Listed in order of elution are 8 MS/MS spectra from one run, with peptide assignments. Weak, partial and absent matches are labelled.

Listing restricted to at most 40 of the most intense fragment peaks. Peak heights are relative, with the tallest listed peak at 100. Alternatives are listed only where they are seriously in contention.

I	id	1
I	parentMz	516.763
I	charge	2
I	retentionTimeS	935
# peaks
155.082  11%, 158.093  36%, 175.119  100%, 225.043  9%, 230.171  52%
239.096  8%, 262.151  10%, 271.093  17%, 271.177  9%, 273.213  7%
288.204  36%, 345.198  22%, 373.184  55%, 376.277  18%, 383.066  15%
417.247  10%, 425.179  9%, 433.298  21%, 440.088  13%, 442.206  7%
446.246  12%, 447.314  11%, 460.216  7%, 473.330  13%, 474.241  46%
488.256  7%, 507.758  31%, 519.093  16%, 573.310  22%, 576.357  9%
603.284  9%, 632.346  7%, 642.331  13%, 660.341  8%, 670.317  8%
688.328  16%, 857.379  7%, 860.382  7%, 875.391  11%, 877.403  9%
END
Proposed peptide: [TMT6plex]-DEVSE[Dehydrated]SR 0.60 / [TMT6plex]-DEVS[Dehydrated]ESR 0.20 / [TMT6plex]-DEVSES[Dehydrated]R 0.10
Source protein: Neurofilament light polypeptide (Nefl, P08551)
Position in protein: 304-310
Species: Mus musculus
Fragment assignments, assuming the first:
158.093  y1-NH3
175.119  y1
230.171  whole tag
262.151  y2
345.198  b1
373.184  y3
442.206  y4-H2O
446.246  a2
460.216  y4
474.241  b2
507.758  precursor-H2O^2
573.310  b3
632.346  a4
642.331  b4-H2O
660.341  b4
670.317  y6-H2O
688.328  y6

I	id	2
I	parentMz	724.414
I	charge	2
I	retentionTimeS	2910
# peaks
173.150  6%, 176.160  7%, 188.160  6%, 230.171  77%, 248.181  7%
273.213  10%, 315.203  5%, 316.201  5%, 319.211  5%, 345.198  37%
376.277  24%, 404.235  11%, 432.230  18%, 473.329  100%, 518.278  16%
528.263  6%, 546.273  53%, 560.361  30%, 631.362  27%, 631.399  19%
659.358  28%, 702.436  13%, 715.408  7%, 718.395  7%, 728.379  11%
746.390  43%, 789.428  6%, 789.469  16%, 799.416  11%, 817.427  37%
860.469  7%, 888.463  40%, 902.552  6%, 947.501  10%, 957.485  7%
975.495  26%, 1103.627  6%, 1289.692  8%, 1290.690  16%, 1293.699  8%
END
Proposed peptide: [TMT6plex]-DSNLSAASPK[TMT6plex] 0.99
PTMs: a TMT 6/10/11-plex tag on the N-terminus and a TMT 6/10/11-plex tag on K10
Molecular formula: C56[13C]8H108N14[15N]2O21
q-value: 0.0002
Source protein: Anillin (Anln, Q8K298)
Position in protein: 630-639
Species: Mus musculus
Fragment assignments:
230.171  whole tag
345.198  b1
376.277  y1
404.235  a2
432.230  b2
473.329  y2
518.278  a3
528.263  b3-H2O
546.273  b3
560.361  y3
631.362  a4
631.399  y4
659.358  b4
702.436  y5
715.408  precursor-H2O^2
718.395  a5
728.379  b5-H2O
746.390  b5
789.428  a6
789.469  y6
799.416  b6-H2O
817.427  b6
860.469  a7
888.463  b7
902.552  y7
947.501  a8
957.485  b8-H2O
975.495  b8
1103.627  y9

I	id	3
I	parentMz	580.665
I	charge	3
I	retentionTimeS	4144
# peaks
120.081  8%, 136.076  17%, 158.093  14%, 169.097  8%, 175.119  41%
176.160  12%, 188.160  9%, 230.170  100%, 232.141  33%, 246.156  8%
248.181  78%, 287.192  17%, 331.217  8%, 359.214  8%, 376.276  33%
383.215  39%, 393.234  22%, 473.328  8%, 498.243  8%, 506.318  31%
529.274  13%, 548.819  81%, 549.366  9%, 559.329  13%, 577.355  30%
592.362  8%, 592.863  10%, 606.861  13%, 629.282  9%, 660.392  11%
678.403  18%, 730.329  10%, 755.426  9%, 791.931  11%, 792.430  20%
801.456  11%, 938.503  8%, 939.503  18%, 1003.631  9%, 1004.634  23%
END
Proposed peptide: [TMT6plex]-GPPATAR[Dimethyl]FGVPAEGR 0.35 / anything else 0.65
Fragment assignments:
120.081  imm F
158.093  y1-NH3
175.119  y1
230.170  whole tag
232.141  y2
287.192  b1
529.274  y5

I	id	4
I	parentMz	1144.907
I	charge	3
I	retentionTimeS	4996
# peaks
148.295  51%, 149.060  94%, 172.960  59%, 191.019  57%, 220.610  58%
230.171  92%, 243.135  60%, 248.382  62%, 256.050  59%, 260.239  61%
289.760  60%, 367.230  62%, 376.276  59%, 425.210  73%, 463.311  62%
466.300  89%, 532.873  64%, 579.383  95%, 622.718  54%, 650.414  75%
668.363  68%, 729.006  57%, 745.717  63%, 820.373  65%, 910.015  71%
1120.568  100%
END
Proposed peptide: [TMT6plex]-HVIAEQEVM[Oxidation]ETNQVESIEPSENETSK[TMT6plex] as its M+1 isotope 0.90
PTMs: a TMT 6/10/11-plex tag on the N-terminus, oxidation on M9 and a TMT 6/10/11-plex tag on K26
Molecular formula: C138[13C]8H237N35[15N]2O55S
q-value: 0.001
Source protein: Pinin (Pnn, O35691)
Position in protein: 397-422
Species: Mus musculus
Fragment assignments:
230.171  whole tag
367.230  b1
376.276  y1
463.311  y2
466.300  b2
579.383  b3
650.414  b4
1120.568  y8

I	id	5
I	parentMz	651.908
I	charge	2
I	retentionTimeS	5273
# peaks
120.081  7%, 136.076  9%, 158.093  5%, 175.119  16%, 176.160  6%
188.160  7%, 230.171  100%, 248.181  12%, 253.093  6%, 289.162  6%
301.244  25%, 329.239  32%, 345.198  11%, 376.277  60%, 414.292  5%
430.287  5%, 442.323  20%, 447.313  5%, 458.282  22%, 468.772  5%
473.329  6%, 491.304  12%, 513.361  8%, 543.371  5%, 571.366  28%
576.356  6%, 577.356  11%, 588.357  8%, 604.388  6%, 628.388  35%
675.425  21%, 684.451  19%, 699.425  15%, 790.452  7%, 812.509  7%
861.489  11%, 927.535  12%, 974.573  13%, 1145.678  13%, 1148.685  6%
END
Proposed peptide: [TMT6plex]-VLADAIDK[TMT6plex] 0.99
PTMs: a TMT 6/10/11-plex tag on the N-terminus and a TMT 6/10/11-plex tag on K8
Molecular formula: C53[13C]8H105N11[15N]2O17
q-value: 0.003
Source protein: Mitochondrial fission process protein 1 (Mtfp1, Q9CRB8)
Position in protein: 52-59
Species: Mus musculus
Fragment assignments:
230.171  whole tag
301.244  a1
329.239  b1
376.277  y1
442.323  b2
491.304  y2
513.361  b3
604.388  y3
628.388  b4
675.425  y4
699.425  b5
790.452  y5
812.509  b6
861.489  y6
927.535  b7
974.573  y7

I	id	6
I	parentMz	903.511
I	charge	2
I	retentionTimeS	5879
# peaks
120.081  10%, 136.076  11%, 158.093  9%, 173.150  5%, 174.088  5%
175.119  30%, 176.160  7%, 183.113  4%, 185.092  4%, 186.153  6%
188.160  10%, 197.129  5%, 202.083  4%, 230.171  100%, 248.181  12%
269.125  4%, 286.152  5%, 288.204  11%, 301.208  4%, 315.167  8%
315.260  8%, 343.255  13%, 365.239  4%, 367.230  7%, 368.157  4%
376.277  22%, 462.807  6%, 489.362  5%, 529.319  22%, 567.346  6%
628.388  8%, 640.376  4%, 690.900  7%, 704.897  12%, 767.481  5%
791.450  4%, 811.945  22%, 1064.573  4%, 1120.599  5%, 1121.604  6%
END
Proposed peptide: [TMT6plex]-LADVYQAELRELR as its M+1 isotope 0.98
PTMs: a TMT 6/10/11-plex tag on the N-terminus
Molecular formula: C77[13C]4H134N21[15N]O24
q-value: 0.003
Source protein: Glial fibrillary acidic protein (Gfap, P03995)
Position in protein: 109-121
Species: Mus musculus
Fragment assignments:
136.076  imm Y
158.093  y1-NH3
175.119  y1
230.171  whole tag
288.204  y2
315.260  a1
343.255  b1
529.319  b3
628.388  b4
791.450  b5

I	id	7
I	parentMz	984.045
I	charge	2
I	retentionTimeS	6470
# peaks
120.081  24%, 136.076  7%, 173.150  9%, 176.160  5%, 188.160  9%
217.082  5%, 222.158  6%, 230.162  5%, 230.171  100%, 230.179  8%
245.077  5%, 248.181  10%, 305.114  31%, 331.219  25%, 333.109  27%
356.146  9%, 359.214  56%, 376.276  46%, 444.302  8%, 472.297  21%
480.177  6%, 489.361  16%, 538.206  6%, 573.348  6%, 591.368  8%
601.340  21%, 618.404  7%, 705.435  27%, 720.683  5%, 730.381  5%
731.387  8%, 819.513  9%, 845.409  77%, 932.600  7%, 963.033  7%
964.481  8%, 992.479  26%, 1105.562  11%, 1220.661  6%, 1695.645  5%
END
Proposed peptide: [TMT6plex]-ELEEDFIRSELK[TMT6plex] as its M+1 isotope 0.90
PTMs: a TMT 6/10/11-plex tag on the N-terminus and a TMT 6/10/11-plex tag on K12
Molecular formula: C82[13C]8H146N18[15N]2O28
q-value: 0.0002
Source protein: Coactosin-like protein (Cotl1, Q9CQI6)
Position in protein: 119-130
Species: Mus musculus
Fragment assignments:
120.081  imm F
217.082  int(SE)
230.171  whole tag
245.077  int(ED)
331.219  a1
359.214  b1
376.276  y1
444.302  a2
472.297  b2
489.361  y2
573.348  a3
601.340  b3
618.404  y3
705.435  y4
730.381  b4
731.387  b4+i
845.409  b5
964.481  a6
992.479  b6
1105.562  b7

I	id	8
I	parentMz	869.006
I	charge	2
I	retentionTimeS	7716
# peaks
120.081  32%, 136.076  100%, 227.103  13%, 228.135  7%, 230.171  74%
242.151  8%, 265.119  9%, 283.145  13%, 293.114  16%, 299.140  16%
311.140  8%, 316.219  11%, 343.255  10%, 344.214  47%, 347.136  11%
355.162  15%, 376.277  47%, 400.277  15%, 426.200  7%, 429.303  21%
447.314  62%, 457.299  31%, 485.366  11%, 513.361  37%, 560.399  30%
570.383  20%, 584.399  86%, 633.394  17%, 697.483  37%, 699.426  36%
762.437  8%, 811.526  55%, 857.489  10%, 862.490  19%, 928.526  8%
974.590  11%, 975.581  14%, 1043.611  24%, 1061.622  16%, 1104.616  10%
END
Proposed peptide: [TMT6plex]-NILEYLEWAK[TMT6plex] 0.99
PTMs: a TMT 6/10/11-plex tag on the N-terminus and a TMT 6/10/11-plex tag on K10
Molecular formula: C77[13C]8H131N15[15N]2O21
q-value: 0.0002
Source protein: Serine/threonine-protein kinase MRCK alpha (Cdc42bpa, Q3UU96)
Position in protein: 52-61
Species: Mus musculus
Fragment assignments:
136.076  imm Y
230.171  whole tag
265.119  int(EY-CO)
293.114  int(EY)
316.219  a1
344.214  b1
376.277  y1
429.303  a2
447.314  y2
457.299  b2
570.383  b3
633.394  y3
699.426  b4
762.437  y4
862.490  b5
975.581  b6
1104.616  b7

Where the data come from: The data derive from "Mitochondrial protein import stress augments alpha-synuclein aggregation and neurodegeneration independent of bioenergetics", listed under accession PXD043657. This one is from Mus musculus. Sample details: material: spinal cord, Triton X-100 insoluble fraction; extract: 0.5% Triton X-100 insoluble fraction. The proteins were cleaved with trypsin. Acquired on Orbitrap Fusion Lumos.